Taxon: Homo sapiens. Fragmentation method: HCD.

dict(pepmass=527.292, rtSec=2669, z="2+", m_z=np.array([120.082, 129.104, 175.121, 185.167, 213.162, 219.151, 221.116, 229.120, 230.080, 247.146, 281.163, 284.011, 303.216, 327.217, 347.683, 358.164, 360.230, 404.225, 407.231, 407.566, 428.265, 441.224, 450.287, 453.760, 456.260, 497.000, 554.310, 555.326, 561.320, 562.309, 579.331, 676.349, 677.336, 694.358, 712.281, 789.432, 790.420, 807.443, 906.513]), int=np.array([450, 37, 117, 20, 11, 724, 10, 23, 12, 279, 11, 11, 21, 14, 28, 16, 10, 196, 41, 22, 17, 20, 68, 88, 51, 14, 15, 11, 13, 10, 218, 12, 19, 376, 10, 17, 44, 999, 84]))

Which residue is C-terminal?
Arginine (R)

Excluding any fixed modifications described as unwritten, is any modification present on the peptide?
No, nothing to report.

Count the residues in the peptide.
Residues: 8.

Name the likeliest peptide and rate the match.
FVLDEFKR
Probability correct: 0.99

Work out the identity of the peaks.
120.082 imm F, 175.121 y1, 185.167 int(VL-CO), 213.162 int(VL), 219.151 a2, 229.120 int(LD), 247.146 b2, 281.163 y4-H2O^2+, 303.216 y2, 347.683 y5^2+, 358.164 int(LDE), 360.230 b3, 404.225 y6^2+, 450.287 y3, 453.760 y7^2+, 561.320 y4-H2O, 562.309 y4-NH3, 579.331 y4, 676.349 y5-H2O, 677.336 y5-NH3, 694.358 y5, 789.432 y6-H2O, 790.420 y6-NH3, 807.443 y6, 906.513 y7

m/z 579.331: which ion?
The annotation at m/z 579.331 is y4, which stands for the last 4 residues (EFKR), charge 1+.

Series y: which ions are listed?
y1, y2, y3, y4, y5, y6 and y7.